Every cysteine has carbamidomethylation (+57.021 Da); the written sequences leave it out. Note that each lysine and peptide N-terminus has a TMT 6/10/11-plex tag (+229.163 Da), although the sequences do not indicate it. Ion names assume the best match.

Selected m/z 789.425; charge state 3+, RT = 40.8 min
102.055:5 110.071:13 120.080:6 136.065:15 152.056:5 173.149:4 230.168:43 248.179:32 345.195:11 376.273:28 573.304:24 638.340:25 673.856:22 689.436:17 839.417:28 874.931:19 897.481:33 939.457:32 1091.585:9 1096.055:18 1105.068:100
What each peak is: 376.273 = y1 +K, 689.436 = y4 +AEI, 1091.585 = y8, 897.481 = y12++, 345.195 = b1 +D, 573.304 = b3 +ID, 638.340 = b7++, 673.856 = b8++ +A, 839.417 = b11++ +AME, 874.931 = b12++ +A, 939.457 = b13++ +E, 102.055 = immonium E, 230.168 = whole tag
Assignment: DIDSEKEAAMEAEIK
Confidence: 0.99
Other contenders: none in contention
Modifications: only the fixed ones | Elemental formula: C93[13C]12H175N20[15N]3O35S | Calculated mass: 2365.2655 Da | Bond coverage: 8 of 14 | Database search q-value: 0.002 | Source protein: Transcription elongation regulator 1 (TCERG1, O14776) | Residues: 635-649 | Organism: Homo sapiens | Order not fixed by the main ion series: I2-D3, S4-E7, A9-E11

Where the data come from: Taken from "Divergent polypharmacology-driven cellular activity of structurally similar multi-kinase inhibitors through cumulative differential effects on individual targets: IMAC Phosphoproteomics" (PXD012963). This one is from Homo sapiens. The digesting enzyme was trypsin. Source instrument: Q Exactive.